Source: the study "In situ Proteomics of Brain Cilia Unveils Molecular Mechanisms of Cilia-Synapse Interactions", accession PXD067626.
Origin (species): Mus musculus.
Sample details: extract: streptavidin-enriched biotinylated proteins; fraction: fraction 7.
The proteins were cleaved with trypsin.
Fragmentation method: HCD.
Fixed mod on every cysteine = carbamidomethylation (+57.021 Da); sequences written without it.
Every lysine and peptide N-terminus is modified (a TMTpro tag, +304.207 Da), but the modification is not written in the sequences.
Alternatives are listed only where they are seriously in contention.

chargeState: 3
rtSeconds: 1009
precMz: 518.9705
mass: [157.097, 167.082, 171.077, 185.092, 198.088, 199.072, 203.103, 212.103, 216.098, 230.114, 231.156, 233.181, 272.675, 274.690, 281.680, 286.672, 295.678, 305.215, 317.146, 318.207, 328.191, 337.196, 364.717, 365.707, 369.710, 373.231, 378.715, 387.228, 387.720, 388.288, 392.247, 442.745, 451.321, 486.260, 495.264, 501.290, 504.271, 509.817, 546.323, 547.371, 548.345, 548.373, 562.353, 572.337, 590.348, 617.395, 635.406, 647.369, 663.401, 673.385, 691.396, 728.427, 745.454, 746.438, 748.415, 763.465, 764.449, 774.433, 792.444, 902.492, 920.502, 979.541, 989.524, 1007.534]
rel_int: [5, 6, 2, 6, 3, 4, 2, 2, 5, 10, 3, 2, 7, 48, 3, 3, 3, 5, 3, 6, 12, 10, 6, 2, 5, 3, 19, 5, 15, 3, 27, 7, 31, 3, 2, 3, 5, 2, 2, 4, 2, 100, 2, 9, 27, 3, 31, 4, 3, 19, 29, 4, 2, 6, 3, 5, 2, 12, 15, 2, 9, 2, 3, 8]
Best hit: SPTTTQSPK
P(correct): 0.99
Could also be: none
Modifications: only the fixed ones; Molecular formula: C55[13C]14H117N13[15N]4O22; Precursor mass error: -0.9 ppm; Bonds covered: 7 of 8; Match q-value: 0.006; Protein's organism: Mus musculus; Precursor neutral mass: 1553.890 Da; Order not shown by the fragments: P2-T3
Ion assignments: internal SP-CO 157.097 | internal SP-H2O 167.082 | internal SP 185.092 | internal QS-H2O 198.088 | internal TT 203.103 | internal TQ-H2O 212.103 | internal QS 216.098 | internal TQ 230.114 | y2++ 274.690 | intact tag 305.215 | internal TQS 317.146 | y3++ 318.207 | y4-H2O++ 373.231 | b1+ 392.247 | y1+ 451.321 | y2+ 548.373 | a3+ 562.353 | b3-H2O+ 572.337 | b3+ 590.348 | y3-H2O+ 617.395 | y3+ 635.406 | a4+ 663.401 | b4-H2O+ 673.385 | b4+ 691.396 | y4-H2O+ 745.454 | y4-NH3+ 746.438 | y4+ 763.465 | a5+ 764.449 | b5-H2O+ 774.433 | b5+ 792.444 | b6-H2O+ 902.492 | b6+ 920.502 | a7+ 979.541 | b7-H2O+ 989.524 | b7+ 1007.534